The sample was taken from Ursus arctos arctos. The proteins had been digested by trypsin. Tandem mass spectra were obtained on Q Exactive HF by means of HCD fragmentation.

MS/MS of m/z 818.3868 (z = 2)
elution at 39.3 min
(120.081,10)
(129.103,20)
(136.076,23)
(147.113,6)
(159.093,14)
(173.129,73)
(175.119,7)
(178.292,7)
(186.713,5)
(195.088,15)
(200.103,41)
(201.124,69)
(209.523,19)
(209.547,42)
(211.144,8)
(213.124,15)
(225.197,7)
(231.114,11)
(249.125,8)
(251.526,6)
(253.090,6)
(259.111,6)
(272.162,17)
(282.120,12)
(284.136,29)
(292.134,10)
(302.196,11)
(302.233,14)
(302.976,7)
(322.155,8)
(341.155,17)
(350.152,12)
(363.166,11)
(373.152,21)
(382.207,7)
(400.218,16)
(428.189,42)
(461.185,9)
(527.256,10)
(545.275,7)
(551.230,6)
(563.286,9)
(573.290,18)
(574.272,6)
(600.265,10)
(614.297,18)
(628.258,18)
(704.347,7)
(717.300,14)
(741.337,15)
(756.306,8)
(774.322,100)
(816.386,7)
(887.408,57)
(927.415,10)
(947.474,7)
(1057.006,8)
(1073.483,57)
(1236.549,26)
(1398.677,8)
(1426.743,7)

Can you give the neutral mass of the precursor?
The m/z less the proton mass (1.00728), all multiplied by 2, is 1634.759 Da.

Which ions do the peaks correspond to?
284.136	y2 +HQ
341.155	y3 +G
428.189	y4 +S
527.256	y5 +V
614.297	y6 +S
717.300	y7 +C
774.322	y8 +G
887.408	y9 +L
1073.483	y10 +W
1236.549	y11 +Y
201.124	b2 +SI
272.162	b3 +A
400.218	b4 +Q
563.286	b5 +Y
350.152	y7-H2O^2
756.306	y8-H2O
382.207	b4-H2O
545.275	b5-H2O
173.129	a2
195.088	internal GH
200.103	internal AQ
282.120	internal SGH
363.166	internal AQY
136.076	Y immonium
159.093	W immonium

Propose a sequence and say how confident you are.
* SIAQYWLGCSVSGHQ, 0.99

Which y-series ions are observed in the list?
y2, y3, y4, y5, y6, y7, y8, y9, y10 and y11.